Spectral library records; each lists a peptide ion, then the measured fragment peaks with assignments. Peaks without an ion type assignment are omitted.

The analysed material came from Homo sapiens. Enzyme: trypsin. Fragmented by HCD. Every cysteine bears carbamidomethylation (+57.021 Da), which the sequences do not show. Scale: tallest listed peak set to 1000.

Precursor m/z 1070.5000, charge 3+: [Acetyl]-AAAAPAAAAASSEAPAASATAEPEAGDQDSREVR
101.071: 25 <Imm-Q>
141.102: 81 <int AP-CO>
157.097: 59 <a2>
169.097: 214 <int AP>
175.119: 118 <y1>
185.092: 583 <b2>
227.102: 23 <int EP>
228.133: 78 <a3>
240.134: 320 <int AAP>
256.129: 1000 <b3>
274.186: 89 <y2>
311.170: 276 <int AAAP>
327.166: 351 <b4>
382.208: 204 <int PAAAA>
424.218: 35 <b5>
453.246: 121 <int PAAAAA>
495.255: 70 <b6>
566.296: 110 <b7>
637.333: 133 <b8>
646.362: 122 <y5>
679.816: 86 <y12^2+>
708.360: 70 <b9>
779.394: 23 <b10>
871.427: 25 <y7-H2O>
872.418: 27 <y7-NH3>
889.441: 94 <y7>
1028.978: 178 <y20^2+>
1064.501: 129 <y21^2+>
1129.009: 76 <y22^2+>
1172.518: 96 <y23^2+>
1207.537: 29 <y24-NH3^2+>
1216.051: 119 <y24^2+>
1251.579: 116 <y25^2+>
1287.081: 65 <y26^2+>
1322.582: 60 <y27^2+>
1341.592: 32 <y12-NH3>
1358.616: 94 <y12>
1442.178: 133 <y30^2+>
1442.671: 276 <y30^2+ isotope>
Estimated probability: 0.99

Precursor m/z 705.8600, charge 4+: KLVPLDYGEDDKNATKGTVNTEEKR
102.055: 345 <Imm-E>
136.076: 671 <Imm-Y>
175.119: 1000 <y1>
211.144: 356 <b4-NH3^2+>
224.176: 334 <b2-H2O>
225.159: 190 <b2-NH3>
242.186: 255 <b2>
303.213: 648 <y2>
313.259: 197 <a3>
314.181: 220 <int KNA>
323.244: 542 <b3-H2O>
326.171: 982 <y8^3+>
341.255: 674 <b3>
432.257: 228 <y3>
561.296: 190 <y4>
662.351: 266 <y5>
757.349: 200 <y20^3+>
776.386: 767 <y6>
827.407: 416 <y22^3+>
845.930: 206 <y15^2+>
875.463: 275 <y7>
903.449: 226 <y16^2+>
976.490: 217 <y8>
996.481: 401 <y18^2+>
1033.528: 756 <y9>
1078.026: 279 <y19^2+>
1135.530: 316 <y20^2+>
1161.611: 219 <y10>
Estimated probability: 0.90

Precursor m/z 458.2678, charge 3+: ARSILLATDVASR
145.097: 59 <int AT-CO>
155.081: 44 <int AT-H2O>
157.134: 44 <int LA-CO>
158.092: 75 <b3^2+>
173.092: 43 <int AT>
175.119: 228 <y1>
185.127: 69 <int LA>
189.087: 47 <int TD-CO>
199.180: 72 <int IL-CO>
211.119: 39 <b2-NH3>
217.082: 98 <int TD>
227.175: 35 <int IL>
245.124: 91 <y2-NH3>
262.150: 122 <y2>
298.152: 41 <b3-NH3>
315.177: 90 <b3>
316.164: 58 <y3-NH3>
333.187: 496 <y3>
351.182: 63 <y7-H2O^2+>
400.266: 108 <a4>
428.260: 330 <b4>
432.256: 724 <y4>
513.350: 298 <a5>
541.345: 1000 <b5>
547.283: 520 <y5>
626.434: 271 <a6>
648.330: 483 <y6>
654.429: 626 <b6>
697.471: 170 <a7>
701.357: 262 <y7-H2O>
719.367: 319 <y7>
725.466: 304 <b7>
814.442: 101 <y8-H2O>
832.452: 54 <y8>
941.539: 166 <b9>
Estimated probability: 0.99